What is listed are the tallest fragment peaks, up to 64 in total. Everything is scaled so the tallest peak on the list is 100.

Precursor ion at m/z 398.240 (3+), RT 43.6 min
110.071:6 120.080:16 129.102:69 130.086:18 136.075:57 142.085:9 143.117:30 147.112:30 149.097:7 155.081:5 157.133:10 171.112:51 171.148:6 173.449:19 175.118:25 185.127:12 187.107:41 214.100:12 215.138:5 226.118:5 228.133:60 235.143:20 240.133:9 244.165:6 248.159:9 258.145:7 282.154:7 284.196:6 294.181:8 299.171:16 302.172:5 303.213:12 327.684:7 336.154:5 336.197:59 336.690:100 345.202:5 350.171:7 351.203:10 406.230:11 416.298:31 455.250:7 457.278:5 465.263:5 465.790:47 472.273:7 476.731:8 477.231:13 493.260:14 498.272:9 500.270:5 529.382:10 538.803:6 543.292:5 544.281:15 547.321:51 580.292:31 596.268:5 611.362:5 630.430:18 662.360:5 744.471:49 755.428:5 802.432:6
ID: VYK[+58.0055]NTLIKR
Posterior probability: 75%
Alternative assignments: something unlisted, probability 25%
Observed mass: 1191.698 Da
Matched peaks: {"y1 +R": 175.118, "y2 +K": 303.213, "y3 +I": 416.298, "y4 +L": 529.382, "y5 +T": 630.430, "y6 +N": 744.471, "y7++ +K[+58.0055]": 465.790, "y8++ +Y": 547.321, "y7-NH3++": 457.278, "y8-NH3++": 538.803, "a2": 235.143, "imm Y": 136.075}

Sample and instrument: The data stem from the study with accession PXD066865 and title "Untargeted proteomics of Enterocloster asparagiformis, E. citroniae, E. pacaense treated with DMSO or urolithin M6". Proteins were proteolysed with trypsin. These spectra were measured on Orbitrap Fusion.